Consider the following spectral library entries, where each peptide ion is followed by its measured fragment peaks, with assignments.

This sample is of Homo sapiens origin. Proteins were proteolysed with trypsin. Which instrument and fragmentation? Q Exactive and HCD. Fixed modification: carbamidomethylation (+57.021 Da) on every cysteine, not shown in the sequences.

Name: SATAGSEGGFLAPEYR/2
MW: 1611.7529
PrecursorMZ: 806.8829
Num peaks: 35
115.262 7
120.080 9 immonium F
124.016 8
126.315 7
129.101 7
133.042 13
138.054 8
140.526 7
145.272 7
159.076 12 b(2)
173.091 14 internal-AT
175.119 15 y(1)
199.107 11 internal-PE-CO
227.101 10 internal-PE
237.133 12
242.113 20 b(3)-H2O
290.843 12
301.433 10
338.184 18 y(2)
414.966 12
458.223 45
521.273 14
564.277 100 y(4)
620.213 14
629.313 20
635.311 58 y(5)
648.270 13
729.327 14
748.399 27 y(6)
855.426 22
1009.504 83 y(9)
1120.554 14 y(10)-H2O
1138.552 57 y(10)
1282.599 62 y(12)
1283.584 27
Estimated confidence: confident, 99%